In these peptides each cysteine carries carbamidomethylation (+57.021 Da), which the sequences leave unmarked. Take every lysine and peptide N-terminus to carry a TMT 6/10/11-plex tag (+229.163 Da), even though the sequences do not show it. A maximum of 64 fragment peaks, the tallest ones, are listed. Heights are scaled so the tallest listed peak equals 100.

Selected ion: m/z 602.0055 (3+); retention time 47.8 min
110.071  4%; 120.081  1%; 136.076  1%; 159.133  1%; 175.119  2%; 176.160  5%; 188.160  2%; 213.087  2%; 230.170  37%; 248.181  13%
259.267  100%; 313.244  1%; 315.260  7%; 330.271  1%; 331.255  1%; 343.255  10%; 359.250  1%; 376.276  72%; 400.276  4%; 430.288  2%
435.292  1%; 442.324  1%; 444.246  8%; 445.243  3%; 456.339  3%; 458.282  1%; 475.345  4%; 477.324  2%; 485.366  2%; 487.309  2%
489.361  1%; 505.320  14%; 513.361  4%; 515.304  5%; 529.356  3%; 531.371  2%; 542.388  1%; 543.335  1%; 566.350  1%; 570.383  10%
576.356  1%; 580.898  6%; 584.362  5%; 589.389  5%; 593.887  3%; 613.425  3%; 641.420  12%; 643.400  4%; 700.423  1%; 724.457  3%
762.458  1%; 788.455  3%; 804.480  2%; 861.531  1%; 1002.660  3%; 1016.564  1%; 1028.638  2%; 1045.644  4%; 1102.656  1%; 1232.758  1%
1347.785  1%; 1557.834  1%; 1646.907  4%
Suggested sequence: ILNAM[+15.9949]PDSQNVK
Probability correct: 99%
Precursor mass error: -1.1 ppm
Intensity explained: 43%
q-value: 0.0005
From protein: Chaperone protein HtpG (htpG, P46208)
Species: Bacillus subtilis
Observed mass: 1802.995 Da
Fragment matches: 376.28 = y1 | 230.17 = intact tag | 641.42 = b4 | 570.38 = b3 | 343.26 = b1 | 315.26 = a1 | 589.39 = y3 | 475.35 = y2 | 788.46 = b5 | 724.46 = b5-CH4SO | 456.34 = b2 | 613.43 = a4 | 804.48 = y5 | 359.25 = y1-NH3 | 1016.56 = y7 | 542.39 = a3 | 700.42 = y4-NH3

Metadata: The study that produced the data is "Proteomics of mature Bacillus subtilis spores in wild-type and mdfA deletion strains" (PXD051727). organism=Bacillus subtilis PY79. Proteins were cut into peptides with trypsin. Data were collected on Orbitrap Fusion.